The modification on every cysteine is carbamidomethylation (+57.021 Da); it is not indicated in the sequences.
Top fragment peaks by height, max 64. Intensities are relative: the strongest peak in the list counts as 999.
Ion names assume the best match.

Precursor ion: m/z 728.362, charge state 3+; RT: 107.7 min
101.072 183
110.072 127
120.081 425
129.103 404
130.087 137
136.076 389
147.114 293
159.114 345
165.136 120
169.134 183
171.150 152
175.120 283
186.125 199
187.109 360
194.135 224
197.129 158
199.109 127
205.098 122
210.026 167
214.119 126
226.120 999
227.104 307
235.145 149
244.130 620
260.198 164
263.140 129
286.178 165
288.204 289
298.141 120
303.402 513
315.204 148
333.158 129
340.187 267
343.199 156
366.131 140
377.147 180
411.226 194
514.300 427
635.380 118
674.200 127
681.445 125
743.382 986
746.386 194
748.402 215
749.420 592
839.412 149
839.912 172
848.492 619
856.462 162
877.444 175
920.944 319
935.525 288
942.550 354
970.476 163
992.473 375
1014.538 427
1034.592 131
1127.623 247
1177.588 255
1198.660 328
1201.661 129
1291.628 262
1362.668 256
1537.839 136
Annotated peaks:
  120.081 F immonium
  136.076 Y immonium
  175.120 y(1)
  226.120 b(3)-H2O
  244.130 b(3)
  286.178 int. SVV
  288.204 y(2)
  315.204 a(4)
  340.187 int. PEL
  343.199 b(4)
  366.131 int. YDS
  514.300 y(4)
  748.402 y(6)
  839.412 y(15)(2+)
  839.912 y(15)(2+) M+1
  877.444 y(7)
  920.944 y(16)(2+)
  970.476 y(17)(2+)
  992.473 y(8)
  1177.588 y(10)
  1291.628 y(11)
  1362.668 y(12)
Potential peptides:
- GSVVYDSLANGKDESFPELR, firm
PTMs: none
Formula: C95H147N25O34
Calculated mass: 2182.0542 Da
Matched intensity: 39%
Bond coverage: 12 of 19
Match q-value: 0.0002
Neutral mass: 2182.064 Da

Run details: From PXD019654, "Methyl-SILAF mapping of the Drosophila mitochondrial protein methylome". The sample under study is from Drosophila melanogaster. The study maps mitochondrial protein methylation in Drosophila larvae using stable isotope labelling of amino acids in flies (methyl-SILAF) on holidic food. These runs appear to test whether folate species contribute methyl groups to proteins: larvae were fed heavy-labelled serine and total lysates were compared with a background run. The proteins had been digested by trypsin. Fragmentation = HCD.